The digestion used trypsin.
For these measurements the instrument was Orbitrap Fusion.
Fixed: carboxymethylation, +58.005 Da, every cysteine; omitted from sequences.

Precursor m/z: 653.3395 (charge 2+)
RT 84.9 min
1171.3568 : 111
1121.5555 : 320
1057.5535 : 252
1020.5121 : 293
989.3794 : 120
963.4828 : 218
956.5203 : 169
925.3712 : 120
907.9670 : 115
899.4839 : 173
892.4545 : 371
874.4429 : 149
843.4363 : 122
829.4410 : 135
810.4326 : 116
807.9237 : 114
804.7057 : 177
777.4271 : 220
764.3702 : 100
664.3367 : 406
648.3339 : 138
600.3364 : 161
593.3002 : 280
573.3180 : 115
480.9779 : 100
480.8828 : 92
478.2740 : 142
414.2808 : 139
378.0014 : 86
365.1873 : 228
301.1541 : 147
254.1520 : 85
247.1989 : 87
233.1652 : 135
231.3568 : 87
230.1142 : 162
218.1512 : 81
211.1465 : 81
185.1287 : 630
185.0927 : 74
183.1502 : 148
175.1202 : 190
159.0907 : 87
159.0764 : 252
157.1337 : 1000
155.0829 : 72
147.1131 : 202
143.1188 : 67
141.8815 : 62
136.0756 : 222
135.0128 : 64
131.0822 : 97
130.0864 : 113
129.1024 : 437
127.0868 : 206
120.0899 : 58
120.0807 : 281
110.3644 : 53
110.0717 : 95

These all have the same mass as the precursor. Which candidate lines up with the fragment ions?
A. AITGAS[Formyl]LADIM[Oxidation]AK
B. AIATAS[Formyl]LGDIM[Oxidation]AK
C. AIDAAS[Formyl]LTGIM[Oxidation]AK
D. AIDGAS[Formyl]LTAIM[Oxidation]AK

Answer: A

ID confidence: fairly high
Peak identities: 129.10 y1-H2O, 130.09 y1-NH3, 131.08 TG-CO internal, 147.11 y1, 157.13 a2, 159.08 TG internal, 185.13 b2, 218.15 y2, 230.11 TGA internal, 365.19 y3, 478.27 y4, 593.30 y5, 600.34 y6-CH4SO, 664.34 y6, 777.43 y7, 874.44 y8-H2O, 892.45 y8, 899.48 y9-CH4SO, 963.48 y9, 1020.51 y10, 1057.55 y11-CH4SO, 1121.56 y11